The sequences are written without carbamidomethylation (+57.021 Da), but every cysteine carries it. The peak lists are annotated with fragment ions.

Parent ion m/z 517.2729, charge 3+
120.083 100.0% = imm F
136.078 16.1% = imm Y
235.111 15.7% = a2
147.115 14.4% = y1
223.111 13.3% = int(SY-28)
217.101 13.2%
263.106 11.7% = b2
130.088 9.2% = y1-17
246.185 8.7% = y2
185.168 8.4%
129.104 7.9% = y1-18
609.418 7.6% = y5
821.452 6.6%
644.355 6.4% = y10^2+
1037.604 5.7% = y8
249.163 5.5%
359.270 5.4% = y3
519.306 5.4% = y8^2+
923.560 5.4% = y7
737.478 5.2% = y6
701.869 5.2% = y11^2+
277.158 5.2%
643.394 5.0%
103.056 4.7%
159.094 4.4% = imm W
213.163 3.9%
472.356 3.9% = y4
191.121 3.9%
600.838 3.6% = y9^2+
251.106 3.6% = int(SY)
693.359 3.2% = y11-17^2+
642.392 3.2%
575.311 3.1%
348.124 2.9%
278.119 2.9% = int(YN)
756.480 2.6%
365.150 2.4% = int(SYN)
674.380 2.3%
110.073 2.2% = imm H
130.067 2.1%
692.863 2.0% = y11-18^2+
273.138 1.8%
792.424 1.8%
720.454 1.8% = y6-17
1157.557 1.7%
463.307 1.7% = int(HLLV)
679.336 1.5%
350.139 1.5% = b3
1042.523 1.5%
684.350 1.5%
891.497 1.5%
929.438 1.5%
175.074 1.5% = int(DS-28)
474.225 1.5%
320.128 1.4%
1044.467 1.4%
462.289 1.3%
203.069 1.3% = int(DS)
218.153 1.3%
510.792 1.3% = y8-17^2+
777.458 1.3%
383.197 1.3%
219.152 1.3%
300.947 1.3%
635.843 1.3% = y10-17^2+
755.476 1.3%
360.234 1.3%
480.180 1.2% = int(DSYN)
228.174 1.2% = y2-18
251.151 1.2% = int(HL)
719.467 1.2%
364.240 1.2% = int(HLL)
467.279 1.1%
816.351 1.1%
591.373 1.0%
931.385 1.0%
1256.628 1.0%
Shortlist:
* FDSYNWQHLLVK [confident]
Calculated mass: 1548.7725 Da; Explained intensity: 73%; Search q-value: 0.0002; Source protein: Transketolase (tkt, A0A1D2K664); Residues: 207-218; Taxon: Brochothrix thermosphacta; Order not fixed by the main ion series: none
Likely also present: VLFVLEDAK (2+, m/z 517.31): b2 213.163, y2 218.153, b3 360.234, y5 575.311, y6 674.380, y7 821.452

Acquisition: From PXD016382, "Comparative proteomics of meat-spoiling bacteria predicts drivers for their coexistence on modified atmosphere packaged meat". Proteins were cut into peptides with trypsin. Instrument: Q Exactive HF-X; fragmentation: HCD.